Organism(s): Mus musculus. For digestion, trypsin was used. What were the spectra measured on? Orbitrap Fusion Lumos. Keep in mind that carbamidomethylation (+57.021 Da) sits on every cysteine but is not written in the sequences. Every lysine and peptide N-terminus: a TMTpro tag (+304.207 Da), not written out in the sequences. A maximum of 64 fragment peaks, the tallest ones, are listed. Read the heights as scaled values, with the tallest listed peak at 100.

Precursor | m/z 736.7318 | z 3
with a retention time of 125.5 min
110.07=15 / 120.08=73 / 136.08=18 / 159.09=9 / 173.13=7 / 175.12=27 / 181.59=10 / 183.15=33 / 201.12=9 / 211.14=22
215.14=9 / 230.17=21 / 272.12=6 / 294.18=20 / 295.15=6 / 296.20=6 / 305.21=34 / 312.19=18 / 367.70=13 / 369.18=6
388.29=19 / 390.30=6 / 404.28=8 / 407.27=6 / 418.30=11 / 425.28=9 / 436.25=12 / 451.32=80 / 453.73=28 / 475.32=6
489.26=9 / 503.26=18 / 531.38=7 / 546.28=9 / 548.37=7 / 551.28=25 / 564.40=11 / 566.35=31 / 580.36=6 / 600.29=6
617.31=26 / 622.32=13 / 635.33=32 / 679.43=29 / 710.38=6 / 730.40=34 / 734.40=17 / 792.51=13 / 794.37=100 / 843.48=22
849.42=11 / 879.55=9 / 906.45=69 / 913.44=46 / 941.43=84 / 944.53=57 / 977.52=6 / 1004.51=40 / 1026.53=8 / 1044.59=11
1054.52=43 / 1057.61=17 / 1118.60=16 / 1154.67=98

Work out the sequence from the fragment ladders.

The precursor ion at m/z 736.7318 carries charge 3+, so its neutral mass is 2207.174 Da.

y series, C-terminal residue first, counted from water plus a proton (19.018):
y1 175.12: +156.10 = R
y? 546.28: +371.16 = a gap that this step does not resolve
y? 617.31: +71.03 = A
y? 730.40: +113.09 = L/I
y? 843.48: +113.08 = L/I
y? 944.53: +101.05 = T
y? 1057.61: +113.08 = L/I
y? 1154.67: +97.06 = P
How far from the last y ion to MH+? 1053.51 = a gap that this step does not resolve

b fragments, read from the N-terminus, starting with one proton (1.007):
b1 436.25: +435.24 = M with the terminal +304.21
b2 551.28: +115.03 = D
b3 622.32: +71.04 = A
b5 794.37: +172.05 = a gap that fits D + G (order open)
b6 941.43: +147.06 = F
b7 1054.52: +113.09 = L/I

So far the sequence reads MDA<172.05>FLPLTLLA<371.16>R, with masses in place of the unread parts. L is written for L/I.

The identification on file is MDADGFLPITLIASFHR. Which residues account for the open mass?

Gap 172.05 -> DG (172.048)
Gap 371.16 -> SFH (371.159)
Whole peptide: calculated 2207.173 Da, measured 2207.174.

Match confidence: 99%
Ion assignments:
175.12 y1 +R
546.28 y4 +SFH
617.31 y5 +A
730.40 y6 +I
843.48 y7 +L
944.53 y8 +T
1057.61 y9 +I
1154.67 y10 +P
436.25 b1 +M
551.28 b2 +D
622.32 b3 +A
794.37 b5 +DG
941.43 b6 +F
1054.52 b7 +L
295.15 y2-NH3
600.29 y5-NH3
913.44 a6
1026.53 a7
183.15 internal LP-CO
211.14 internal LP
215.14 internal IT
294.18 internal PIT-H2O
312.19 internal PIT
425.28 internal LPIT
110.07 immonium H
120.08 immonium F
305.21 tag ion